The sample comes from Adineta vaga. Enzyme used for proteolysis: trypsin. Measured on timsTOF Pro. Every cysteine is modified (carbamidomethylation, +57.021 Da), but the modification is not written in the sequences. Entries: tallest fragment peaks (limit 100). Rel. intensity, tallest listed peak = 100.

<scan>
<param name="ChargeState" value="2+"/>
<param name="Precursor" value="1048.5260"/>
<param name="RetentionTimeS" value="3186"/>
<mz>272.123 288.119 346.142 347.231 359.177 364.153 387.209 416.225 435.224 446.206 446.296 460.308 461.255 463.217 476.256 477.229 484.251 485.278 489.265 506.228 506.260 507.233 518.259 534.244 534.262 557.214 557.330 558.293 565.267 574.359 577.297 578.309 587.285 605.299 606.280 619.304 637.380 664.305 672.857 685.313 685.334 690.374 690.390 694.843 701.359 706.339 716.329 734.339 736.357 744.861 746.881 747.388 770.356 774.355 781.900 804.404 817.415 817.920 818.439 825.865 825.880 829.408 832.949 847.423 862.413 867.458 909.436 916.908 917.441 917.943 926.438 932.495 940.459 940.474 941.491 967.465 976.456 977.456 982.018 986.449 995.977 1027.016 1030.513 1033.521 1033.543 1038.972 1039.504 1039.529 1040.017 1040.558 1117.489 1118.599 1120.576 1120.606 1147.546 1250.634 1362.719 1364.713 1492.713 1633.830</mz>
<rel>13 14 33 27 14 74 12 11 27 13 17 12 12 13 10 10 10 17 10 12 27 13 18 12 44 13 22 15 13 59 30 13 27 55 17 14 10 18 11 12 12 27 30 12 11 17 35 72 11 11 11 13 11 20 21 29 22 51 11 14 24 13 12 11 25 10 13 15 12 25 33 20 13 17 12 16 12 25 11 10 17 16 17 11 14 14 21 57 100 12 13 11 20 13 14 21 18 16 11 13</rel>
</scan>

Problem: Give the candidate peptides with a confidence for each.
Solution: ESFVAAEIESTKDDQVTVK [99%]

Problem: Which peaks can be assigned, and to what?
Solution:
  272.123 AAE internal
  346.142 b3-18
  347.231 y3
  364.153 b3
  435.224 a4
  446.296 y4
  463.217 b4
  506.260 a5
  534.262 b5
  557.330 y5-17
  574.359 y5
  577.297 a6
  587.285 b6-18
  605.299 b6
  672.857 y12-18^2+
  706.339 a7
  716.329 b7-18
  734.339 b7
  781.900 y14^2+
  804.404 y7
  817.415 y15^2+
  825.880 b15^2+
  829.408 b8-18
  847.423 b8
  917.441 b17-17^2+
  917.943 b17-17^2+ isotope
  932.495 y8
  940.474 y17^2+
  976.456 b9
  1033.543 y9
  1039.529 precursor-18^2+
  1040.017 precursor-17^2+
  1120.576 y10
  1362.719 y12
  1633.830 y15

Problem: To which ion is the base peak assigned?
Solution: That peak, m/z 1040.017, is precursor-17^2+: the whole peptide after loss of ammonia.

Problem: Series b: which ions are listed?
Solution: b3, b4, b5, b6, b7, b8, b9 and b15.